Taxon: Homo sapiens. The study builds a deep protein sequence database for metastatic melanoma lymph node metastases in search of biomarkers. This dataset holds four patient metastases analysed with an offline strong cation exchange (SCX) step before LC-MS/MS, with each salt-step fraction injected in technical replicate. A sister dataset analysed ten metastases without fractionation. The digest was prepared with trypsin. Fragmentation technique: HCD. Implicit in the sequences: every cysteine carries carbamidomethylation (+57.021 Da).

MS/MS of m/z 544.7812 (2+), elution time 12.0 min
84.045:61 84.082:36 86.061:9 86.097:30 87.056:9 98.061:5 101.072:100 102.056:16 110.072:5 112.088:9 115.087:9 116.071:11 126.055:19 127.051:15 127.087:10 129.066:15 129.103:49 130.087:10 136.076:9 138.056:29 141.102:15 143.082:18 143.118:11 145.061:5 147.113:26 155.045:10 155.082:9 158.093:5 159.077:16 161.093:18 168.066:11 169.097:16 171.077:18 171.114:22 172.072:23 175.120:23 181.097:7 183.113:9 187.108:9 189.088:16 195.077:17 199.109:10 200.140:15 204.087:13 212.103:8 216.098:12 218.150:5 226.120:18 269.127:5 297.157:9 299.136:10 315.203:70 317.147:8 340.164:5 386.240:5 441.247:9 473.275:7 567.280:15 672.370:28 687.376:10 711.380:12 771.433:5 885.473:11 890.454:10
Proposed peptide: TSQVGAASAPAK isolated at M+1
How sure: 0.75
Runners-up: TSQ(deam)VGAASAPAK (prob. 0.10)
Protein: Treacle protein (TCOF1, Q13428); Residues: 368-379; Organism: Homo sapiens
Peaks accounted for for the leading candidate: Imm-Q-NH3 84.045 | Imm-K-NH3 84.082 | Imm-Q 101.072 | y1-H2O 129.103 | y1-NH3 130.087 | y1 147.113 | a2 161.093 | b2-H2O 171.077 | b2 189.088 | y2-H2O 200.140 | y2 218.150 | b3-H2O 299.136 | y3 315.203 | b3 317.147 | y4 386.240 | y10-H2O 2+ 441.247 | y5 473.275 | y8 672.370 | y9 771.433